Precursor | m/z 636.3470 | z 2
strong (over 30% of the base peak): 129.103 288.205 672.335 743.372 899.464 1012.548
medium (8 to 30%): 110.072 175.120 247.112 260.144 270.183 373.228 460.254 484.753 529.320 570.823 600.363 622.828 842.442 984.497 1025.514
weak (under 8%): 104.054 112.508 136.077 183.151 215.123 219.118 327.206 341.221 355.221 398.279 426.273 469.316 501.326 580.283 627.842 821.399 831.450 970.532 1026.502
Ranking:
* MKLGVAPDGDLR, probability 99%
Calculated monoisotopic mass: 1270.6704 Da
Precursor error: +7.1 ppm
Explained intensity: 67%
Cleavages seen: 9 of 11
Order not fixed by the main ion series: P7-D8, G9-D10
Peak labels:
ion	m/z
imm. M	104.054
y1	175.120
b2	260.144
int LGV	270.183
y2	288.205
int LGVA	341.221
b3-18	355.221
b3	373.228
int KLGV	398.279
y4	460.254
a5	501.326
b5	529.320
y11^2	570.823
b6	600.363
y6	672.335
y7	743.372
y8	842.442
y9	899.464
y10	1012.548

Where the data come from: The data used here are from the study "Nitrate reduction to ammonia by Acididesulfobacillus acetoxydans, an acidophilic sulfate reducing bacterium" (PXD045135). Derived from Acididesulfobacillus acetoxydans. Recorded for this sample: strain: DSM 29876; material: cells; medium: anoxic basal medium with glycerol and yeast extract; time: mid-exponential phase; treatment: nitrate as electron acceptor (20 mM nitrate). Cleavage enzyme: trypsin. Instrument: Orbitrap Exploris 480 (fragmentation by HCD).